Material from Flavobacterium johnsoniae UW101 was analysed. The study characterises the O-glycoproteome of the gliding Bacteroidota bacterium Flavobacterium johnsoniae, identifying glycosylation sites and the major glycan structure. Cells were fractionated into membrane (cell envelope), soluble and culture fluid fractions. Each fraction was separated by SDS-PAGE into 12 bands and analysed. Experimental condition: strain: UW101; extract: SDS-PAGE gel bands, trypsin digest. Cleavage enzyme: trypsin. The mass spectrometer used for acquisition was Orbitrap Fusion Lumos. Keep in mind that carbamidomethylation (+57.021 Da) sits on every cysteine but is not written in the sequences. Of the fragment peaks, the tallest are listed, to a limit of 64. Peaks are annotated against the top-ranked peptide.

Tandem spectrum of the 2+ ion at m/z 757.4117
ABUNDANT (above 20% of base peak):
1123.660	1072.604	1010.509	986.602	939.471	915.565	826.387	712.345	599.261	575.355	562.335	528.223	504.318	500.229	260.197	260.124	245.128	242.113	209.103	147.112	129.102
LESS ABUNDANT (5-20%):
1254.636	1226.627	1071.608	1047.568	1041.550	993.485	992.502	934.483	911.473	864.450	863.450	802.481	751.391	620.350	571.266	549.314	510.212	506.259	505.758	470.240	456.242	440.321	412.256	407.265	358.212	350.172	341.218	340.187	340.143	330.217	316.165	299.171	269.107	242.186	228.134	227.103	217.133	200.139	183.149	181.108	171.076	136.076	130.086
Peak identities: y1-H2O+ = 129.10, y1-NH3+ = 130.09, y1+ = 147.11, b2-H2O+ = 171.08, int(HA-CO) = 181.11, int(IN-CO) = 200.14, int(HA) = 209.10, int(PF-CO) = 217.13, int(IN) = 228.13, b3-H2O+ = 242.11, y2-H2O+ = 242.19, int(PF) = 245.13, b3+ = 260.12, y2+ = 260.20, int(MH) = 269.11, int(AIN) = 299.17, int(APF) = 316.17, int(AMH) = 340.14, int(INI) = 341.22, int(PFI) = 358.21, y3+ = 407.27, int(AINI) = 412.26, b9++ = 470.24, a5+ = 500.23, y4+ = 504.32, b10++ = 505.76, b10++ 13C = 506.26, b5-H2O+ = 510.21, b5+ = 528.22, y10++ = 562.34, a6+ = 571.27, y5+ = 575.36, b6+ = 599.26, b7+ = 712.35, y7+ = 802.48, b8+ = 826.39, a9+ = 911.47, y8+ = 915.57, b9+ = 939.47, y9+ = 986.60, b10-H2O+ = 992.50, b10-NH3+ = 993.49, b10+ = 1010.51, y10+ = 1123.66, a12+ = 1226.63, b12+ = 1254.64
Putative peptide: TSAMHAINIAPFIK
Match confidence: very high
Mods: none; Elemental formula: C69H112N18O18S; Bond coverage: 11 of 13; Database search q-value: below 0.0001; Organism: Flavobacterium johnsoniae; Measured neutral mass: 1512.809 Da